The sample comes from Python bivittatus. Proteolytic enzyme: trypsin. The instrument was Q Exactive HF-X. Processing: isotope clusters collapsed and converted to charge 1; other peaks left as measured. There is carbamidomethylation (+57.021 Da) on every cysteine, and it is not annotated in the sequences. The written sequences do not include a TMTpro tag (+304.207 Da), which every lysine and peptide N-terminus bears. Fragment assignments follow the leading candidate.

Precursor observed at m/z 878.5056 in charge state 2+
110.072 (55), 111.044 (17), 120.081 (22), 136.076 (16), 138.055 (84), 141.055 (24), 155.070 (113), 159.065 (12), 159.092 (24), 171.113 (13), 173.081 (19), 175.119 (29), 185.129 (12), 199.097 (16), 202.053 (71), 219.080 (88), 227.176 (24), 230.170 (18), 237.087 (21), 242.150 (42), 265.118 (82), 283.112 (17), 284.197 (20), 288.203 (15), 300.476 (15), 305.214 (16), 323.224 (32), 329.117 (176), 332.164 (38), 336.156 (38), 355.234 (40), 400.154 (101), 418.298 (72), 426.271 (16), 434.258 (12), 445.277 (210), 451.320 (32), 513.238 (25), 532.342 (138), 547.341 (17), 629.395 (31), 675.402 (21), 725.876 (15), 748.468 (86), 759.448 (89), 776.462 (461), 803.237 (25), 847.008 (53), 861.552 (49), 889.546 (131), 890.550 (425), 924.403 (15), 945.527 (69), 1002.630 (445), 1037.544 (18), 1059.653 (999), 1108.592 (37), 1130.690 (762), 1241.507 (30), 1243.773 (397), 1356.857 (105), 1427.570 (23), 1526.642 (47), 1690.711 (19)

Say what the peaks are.
immonium F 120.081
immonium Y 136.076
int. LG 171.113
int. AL 185.129
int. AM[Oxidation] 219.080
int. IL 227.176
int. LGA 242.150
y2-CH4SO 265.118
int. ILG 284.197
cleaved tag 305.214
y2 329.117
int. IAM[Oxidation] 332.164
y3-CH4SO 336.156
int. ILGA 355.234
y3 400.154
b1 418.298
y4 513.238
b2 532.342
b3 629.395
a4 748.468
b4 776.462
a5 861.552
b5 889.546
b6 1002.630
b7 1059.653
b8 1130.690
b9 1243.773
b10 1356.857

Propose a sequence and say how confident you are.
1. LNPFILGALIAM[Oxidation]Y	99%

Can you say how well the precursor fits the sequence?
m/z calculated: 878.5056. Resulting error: +0.1 ppm.